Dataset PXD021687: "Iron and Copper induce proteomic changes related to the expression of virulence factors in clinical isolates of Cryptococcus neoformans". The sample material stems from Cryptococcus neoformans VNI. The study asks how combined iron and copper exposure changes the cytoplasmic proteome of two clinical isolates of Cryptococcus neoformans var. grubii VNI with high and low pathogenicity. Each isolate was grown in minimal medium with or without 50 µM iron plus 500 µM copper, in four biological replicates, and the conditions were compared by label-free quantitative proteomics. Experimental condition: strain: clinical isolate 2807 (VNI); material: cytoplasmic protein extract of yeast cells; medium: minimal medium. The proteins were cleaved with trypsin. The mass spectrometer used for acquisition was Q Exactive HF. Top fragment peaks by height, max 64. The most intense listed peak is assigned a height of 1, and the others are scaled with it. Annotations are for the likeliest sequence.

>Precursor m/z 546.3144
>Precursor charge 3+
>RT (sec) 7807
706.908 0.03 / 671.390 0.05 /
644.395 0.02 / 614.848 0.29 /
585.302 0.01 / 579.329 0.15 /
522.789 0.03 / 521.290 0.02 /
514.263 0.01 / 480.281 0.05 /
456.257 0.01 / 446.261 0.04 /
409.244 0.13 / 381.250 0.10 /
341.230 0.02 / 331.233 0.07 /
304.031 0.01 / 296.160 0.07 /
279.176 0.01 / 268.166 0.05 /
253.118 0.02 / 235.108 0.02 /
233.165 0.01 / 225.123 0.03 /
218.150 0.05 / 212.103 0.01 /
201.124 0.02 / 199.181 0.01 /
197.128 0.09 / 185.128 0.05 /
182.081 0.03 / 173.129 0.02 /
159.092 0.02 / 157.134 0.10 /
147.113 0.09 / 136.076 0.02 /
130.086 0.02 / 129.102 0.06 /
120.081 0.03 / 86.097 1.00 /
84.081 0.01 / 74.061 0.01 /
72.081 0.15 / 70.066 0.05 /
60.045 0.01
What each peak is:
* 147.113 = y1 +K
* 74.061 = y1++
* 218.150 = y2 +A
* 331.233 = y3 +L
* 446.261 = y4 +D
* 644.395 = y6 +VV
* 522.789 = y9++ +RDE
* 579.329 = y10++ +L
* 614.848 = y11++ +A
* 671.390 = y12++ +L
* 706.908 = y13++ +A
* 225.123 = b2 +(-17.03)-QL
* 296.160 = b3 +A
* 409.244 = b4 +L
* 480.281 = b5 +A
* 129.102 = y1-H2O
* 130.086 = y1-NH3
* 201.124 = y2-NH3
* 197.128 = a2
* 268.166 = a3
* 381.250 = a4
* 157.134 = int. LA-CO
* 185.128 = int. LA
* 341.230 = int. ALR
* 456.257 = int. ALRD
* 514.263 = int. LRDE
* 72.081 = imm. V
* 84.081 = imm. K-NH3
* 86.097 = imm. L/I
Suggested sequence: (-17.03)-QLALALRDEVVDLAK, probability 99%
Modifications: cyclisation to pyroglutamate on the N-terminus | Mass error: +1.1 ppm | Matched intensity: 90% | Bond coverage: 10 of 14 | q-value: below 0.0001 | From protein: 5-methyltetrahydropteroyltriglutamate--homocysteine S-methyltransferase (CNAG_01890, J9VXF1) | Location: 584-598 | Species: Cryptococcus neoformans | Stretches of unproven order: Q1-L2, R7-E9